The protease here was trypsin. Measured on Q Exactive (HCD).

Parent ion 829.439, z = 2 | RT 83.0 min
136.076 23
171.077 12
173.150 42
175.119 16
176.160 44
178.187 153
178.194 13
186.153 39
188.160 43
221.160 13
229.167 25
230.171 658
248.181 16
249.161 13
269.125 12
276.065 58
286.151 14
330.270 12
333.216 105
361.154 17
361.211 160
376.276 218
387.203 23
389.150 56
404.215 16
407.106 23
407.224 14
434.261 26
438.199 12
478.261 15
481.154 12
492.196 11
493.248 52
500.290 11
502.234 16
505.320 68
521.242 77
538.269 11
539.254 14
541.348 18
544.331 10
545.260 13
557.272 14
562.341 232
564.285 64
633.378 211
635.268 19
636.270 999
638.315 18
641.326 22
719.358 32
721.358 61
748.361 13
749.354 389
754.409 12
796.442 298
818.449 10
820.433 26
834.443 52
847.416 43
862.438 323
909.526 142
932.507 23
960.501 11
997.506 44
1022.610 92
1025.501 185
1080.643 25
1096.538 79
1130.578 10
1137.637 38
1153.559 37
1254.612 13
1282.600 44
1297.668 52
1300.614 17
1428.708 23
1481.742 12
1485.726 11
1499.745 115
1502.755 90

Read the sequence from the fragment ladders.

Neutral mass 1656.863 Da (precursor m/z 829.439, 2+).

y-ion series, C-terminus onward, starting at 19.018 (water plus a proton):
y1 376.276: +357.258 = K(+229.16)
y2 505.320: +129.044 = E
y3 562.341: +57.021 = G
y4 633.378: +71.037 = A
y5 796.442: +163.064 = Y
y6 909.526: +113.084 = L/I
y7 1022.610: +113.084 = L/I
y8 1137.637: +115.027 = D
y9 1297.668: +160.031 = C(+57.02)
Intact peptide (MH+) less the final y ion: 360.20 = M with the terminal +229.16

b series, read from the N-terminus, beginning at a proton (1.007):
b1 361.211: +360.204 = M with the terminal +229.16
b2 521.242: +160.031 = C(+57.02)
b3 636.270: +115.028 = D
b4 749.354: +113.084 = L/I
b5 862.438: +113.084 = L/I
b6 1025.501: +163.063 = Y
b7 1096.538: +71.037 = A
b8 1153.559: +57.021 = G
b9 1282.600: +129.041 = E
Remaining mass between the last b ion and MH+ - H2O: 357.26 = K(+229.16)

Calculated mass 1656.862 Da; matched peptide [+229.1629]-MC[+57.0215]DIIYAGEK[+229.1629]. Telling L from I takes more than these masses.

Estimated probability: 99%
Interpreted peaks:
m/z 376.276: y1
m/z 505.320: y2
m/z 562.341: y3
m/z 633.378: y4
m/z 796.442: y5
m/z 909.526: y6
m/z 1022.610: y7
m/z 1137.637: y8
m/z 1297.668: y9
m/z 361.211: b1
m/z 521.242: b2
m/z 636.270: b3
m/z 749.354: b4
m/z 862.438: b5
m/z 1025.501: b6
m/z 1096.538: b7
m/z 1153.559: b8
m/z 1282.600: b9
m/z 544.331: y3-18
m/z 333.216: a1
m/z 493.248: a2
m/z 721.358: a4
m/z 834.443: a5
m/z 997.506: a6
m/z 1254.612: a9
m/z 820.433: parent-18(2+)
m/z 276.065: int. C[+57.0215]D
m/z 389.150: int. C[+57.0215]DI
m/z 502.234: int. C[+57.0215]DII
m/z 136.076: imm Y
m/z 230.171: intact tag